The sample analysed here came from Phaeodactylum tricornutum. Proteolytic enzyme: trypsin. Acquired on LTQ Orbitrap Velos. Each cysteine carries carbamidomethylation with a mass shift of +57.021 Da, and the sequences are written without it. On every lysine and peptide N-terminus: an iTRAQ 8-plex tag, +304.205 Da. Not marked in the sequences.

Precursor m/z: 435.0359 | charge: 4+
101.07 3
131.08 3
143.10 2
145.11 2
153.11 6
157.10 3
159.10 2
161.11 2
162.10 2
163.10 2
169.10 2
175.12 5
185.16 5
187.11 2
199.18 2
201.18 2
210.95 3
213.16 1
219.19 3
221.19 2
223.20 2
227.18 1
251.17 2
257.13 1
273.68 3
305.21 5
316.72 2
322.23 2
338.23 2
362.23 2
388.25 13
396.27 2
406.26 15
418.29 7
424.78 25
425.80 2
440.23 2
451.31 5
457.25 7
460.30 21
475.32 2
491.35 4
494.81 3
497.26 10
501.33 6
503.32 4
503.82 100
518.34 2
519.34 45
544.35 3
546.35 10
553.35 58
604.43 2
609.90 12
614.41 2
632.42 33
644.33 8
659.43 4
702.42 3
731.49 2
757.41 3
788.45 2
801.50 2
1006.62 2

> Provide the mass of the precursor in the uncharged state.
Applying (m/z − 1.00728) × 4 yields 1736.114 Da.

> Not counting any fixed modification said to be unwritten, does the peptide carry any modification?
None to report.

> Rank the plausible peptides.
TLLVSAGALKR - high

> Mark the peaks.
y1 = 175.12, y4++ = 396.27, y5++ = 424.78, y6++ = 460.30, y7 = 1006.62, y7++ = 503.82, y8++ = 553.35, y9++ = 609.90, b1 = 406.26, b2 = 519.34, b3 = 632.42, b4 = 731.49, y7-H2O++ = 494.81, y8-H2O++ = 544.35, b2-H2O = 501.33, b3-H2O = 614.41, a2 = 491.35, a3 = 604.43, int. VS-H2O = 169.10, int. LV-CO = 185.16, int. VS = 187.11, int. LL-CO = 199.18, int. LV = 213.16, int. LL = 227.18, tag ion = 305.21